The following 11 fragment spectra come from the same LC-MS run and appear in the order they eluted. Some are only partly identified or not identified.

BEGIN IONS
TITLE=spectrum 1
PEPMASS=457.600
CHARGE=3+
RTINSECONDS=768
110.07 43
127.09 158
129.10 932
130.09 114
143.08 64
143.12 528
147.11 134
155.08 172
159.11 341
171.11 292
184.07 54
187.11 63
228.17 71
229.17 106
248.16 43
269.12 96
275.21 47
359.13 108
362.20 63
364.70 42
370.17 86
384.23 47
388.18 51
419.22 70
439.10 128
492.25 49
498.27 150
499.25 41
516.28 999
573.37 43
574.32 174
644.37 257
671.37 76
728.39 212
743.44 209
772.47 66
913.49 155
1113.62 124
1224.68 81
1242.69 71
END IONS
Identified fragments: -
Possible peptides: no confident match
Some peaks fit a peptide that may have been co-isolated: AVVKPGNTK [z=2] - 147.11 y1, 171.11 b2, 248.16 y2, 362.20 y3, 419.22 y4, 516.28 y5, 644.37 y6, 743.44 y7

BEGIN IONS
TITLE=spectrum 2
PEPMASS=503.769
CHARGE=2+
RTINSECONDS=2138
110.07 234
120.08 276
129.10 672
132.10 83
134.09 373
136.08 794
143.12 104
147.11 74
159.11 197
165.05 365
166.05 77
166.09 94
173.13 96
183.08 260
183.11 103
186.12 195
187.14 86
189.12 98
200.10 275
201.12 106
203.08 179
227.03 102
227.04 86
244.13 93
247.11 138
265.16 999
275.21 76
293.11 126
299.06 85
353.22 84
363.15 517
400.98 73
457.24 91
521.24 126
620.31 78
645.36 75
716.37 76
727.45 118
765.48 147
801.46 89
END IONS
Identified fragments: -
Possible peptides: unassigned

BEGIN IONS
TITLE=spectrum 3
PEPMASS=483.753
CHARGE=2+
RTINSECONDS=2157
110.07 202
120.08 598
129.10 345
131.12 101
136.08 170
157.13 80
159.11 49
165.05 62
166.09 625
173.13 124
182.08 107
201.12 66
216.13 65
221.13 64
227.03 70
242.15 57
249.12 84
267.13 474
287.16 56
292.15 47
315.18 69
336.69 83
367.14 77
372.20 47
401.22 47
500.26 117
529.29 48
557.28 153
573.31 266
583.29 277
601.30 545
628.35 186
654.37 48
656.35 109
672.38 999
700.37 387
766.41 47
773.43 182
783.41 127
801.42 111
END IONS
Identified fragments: 166.09 y1 +F, 267.13 y2 +T, 315.18 b3 +ASR, 372.20 b4 +G, 500.26 b5 +Q, 601.30 b6 +T, 700.37 b7 +V, 801.42 b8 +T, 401.22 b8++, 249.12 y2-H2O, 583.29 b6-H2O, 292.15 b6-H2O++, 783.41 b8-H2O, 573.31 a6, 672.38 a7, 773.43 a8, 173.13 internal-TV-CO, 201.12 internal-TV, 120.08 immonium F
Possible peptides:
1. ASRGQTVTF 0.95

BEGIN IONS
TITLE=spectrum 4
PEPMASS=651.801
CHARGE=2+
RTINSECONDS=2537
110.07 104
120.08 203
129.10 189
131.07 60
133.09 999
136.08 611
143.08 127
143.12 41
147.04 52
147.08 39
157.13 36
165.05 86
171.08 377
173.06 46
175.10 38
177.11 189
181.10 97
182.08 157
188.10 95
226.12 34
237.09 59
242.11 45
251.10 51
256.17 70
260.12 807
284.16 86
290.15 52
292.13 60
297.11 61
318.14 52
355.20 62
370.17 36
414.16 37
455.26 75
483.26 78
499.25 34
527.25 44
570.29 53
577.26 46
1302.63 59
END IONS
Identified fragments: -
Possible peptides: unknown

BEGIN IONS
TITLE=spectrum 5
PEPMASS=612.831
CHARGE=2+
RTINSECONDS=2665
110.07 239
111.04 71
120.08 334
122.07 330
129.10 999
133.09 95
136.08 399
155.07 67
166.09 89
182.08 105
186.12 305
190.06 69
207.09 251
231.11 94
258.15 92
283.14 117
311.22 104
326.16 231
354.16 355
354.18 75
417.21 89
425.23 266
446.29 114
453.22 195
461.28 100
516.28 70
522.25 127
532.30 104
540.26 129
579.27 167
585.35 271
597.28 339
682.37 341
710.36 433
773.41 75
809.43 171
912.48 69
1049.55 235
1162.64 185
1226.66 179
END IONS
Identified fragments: -
Possible peptides: no peptide assigned

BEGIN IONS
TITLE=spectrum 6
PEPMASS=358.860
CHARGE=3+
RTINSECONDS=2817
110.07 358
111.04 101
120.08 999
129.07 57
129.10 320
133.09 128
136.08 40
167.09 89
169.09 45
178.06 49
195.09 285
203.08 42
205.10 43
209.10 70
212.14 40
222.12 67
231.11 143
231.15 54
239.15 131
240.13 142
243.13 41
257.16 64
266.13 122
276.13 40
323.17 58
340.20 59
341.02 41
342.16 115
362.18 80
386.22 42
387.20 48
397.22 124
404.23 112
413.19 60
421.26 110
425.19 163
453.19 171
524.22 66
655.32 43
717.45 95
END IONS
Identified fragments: -
Possible peptides: unknown

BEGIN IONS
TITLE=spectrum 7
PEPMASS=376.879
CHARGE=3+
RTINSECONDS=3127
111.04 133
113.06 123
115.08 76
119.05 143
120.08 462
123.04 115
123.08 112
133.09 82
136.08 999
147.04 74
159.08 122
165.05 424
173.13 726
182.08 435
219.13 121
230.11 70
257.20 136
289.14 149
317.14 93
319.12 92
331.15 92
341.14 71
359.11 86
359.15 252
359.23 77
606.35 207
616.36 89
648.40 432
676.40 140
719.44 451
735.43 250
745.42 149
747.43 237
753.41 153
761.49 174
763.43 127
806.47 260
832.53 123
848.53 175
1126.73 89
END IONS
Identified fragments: 182.08 y1 +Y, 616.36 b5, 763.43 b6 +F, 745.42 b6-H2O, 173.13 a2, 735.43 a6, 120.08 immonium F, 136.08 immonium Y
Possible peptides:
1. SLMRKFIAY 0.80

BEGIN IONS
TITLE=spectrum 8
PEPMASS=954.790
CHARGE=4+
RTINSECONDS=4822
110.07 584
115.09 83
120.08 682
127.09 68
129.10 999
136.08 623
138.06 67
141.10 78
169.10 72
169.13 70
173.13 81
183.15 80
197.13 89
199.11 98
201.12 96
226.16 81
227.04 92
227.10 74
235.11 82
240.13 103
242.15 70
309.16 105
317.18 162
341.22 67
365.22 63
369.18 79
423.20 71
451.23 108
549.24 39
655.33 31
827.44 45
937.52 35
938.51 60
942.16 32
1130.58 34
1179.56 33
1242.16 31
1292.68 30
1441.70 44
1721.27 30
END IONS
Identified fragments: -
Possible peptides: no peptide assigned

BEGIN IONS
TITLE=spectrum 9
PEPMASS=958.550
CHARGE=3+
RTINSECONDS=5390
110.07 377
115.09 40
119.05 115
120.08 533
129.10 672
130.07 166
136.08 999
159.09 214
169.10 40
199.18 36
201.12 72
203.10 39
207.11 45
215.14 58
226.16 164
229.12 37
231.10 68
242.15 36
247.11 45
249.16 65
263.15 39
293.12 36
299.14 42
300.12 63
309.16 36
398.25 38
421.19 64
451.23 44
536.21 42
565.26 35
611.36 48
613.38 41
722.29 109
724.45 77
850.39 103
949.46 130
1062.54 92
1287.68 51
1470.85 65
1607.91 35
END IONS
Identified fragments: -
Possible peptides: no reliable match

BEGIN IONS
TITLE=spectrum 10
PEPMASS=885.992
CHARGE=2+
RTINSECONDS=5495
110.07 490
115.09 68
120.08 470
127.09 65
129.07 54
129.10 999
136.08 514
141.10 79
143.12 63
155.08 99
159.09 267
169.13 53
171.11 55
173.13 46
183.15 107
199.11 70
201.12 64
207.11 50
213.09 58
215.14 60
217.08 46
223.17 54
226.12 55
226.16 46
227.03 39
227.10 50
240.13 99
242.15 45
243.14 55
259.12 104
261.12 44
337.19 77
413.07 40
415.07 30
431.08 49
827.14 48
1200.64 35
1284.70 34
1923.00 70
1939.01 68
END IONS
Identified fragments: -
Possible peptides: not identified

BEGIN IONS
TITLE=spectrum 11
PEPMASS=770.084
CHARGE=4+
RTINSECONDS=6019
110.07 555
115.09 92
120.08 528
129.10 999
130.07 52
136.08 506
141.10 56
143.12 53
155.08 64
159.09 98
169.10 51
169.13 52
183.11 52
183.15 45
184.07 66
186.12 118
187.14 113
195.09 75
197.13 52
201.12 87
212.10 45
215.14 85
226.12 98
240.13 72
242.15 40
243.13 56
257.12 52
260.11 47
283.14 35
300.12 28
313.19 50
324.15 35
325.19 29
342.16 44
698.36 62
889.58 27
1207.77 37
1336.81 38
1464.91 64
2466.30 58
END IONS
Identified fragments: -
Possible peptides: unassigned

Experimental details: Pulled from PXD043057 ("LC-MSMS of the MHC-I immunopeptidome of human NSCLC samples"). Organism of origin: Homo sapiens. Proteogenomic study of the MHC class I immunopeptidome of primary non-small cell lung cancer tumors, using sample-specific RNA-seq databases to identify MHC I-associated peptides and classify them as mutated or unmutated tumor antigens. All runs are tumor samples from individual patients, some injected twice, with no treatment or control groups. Sample conditions: material: lung tumor tissue; clinical group: non-small cell lung carcinoma; extract: MHC class I immunoprecipitation (W6/32), eluted peptides. The spectra come from peptides that were not subjected to protease digestion. Instrument of acquisition: orbitrap.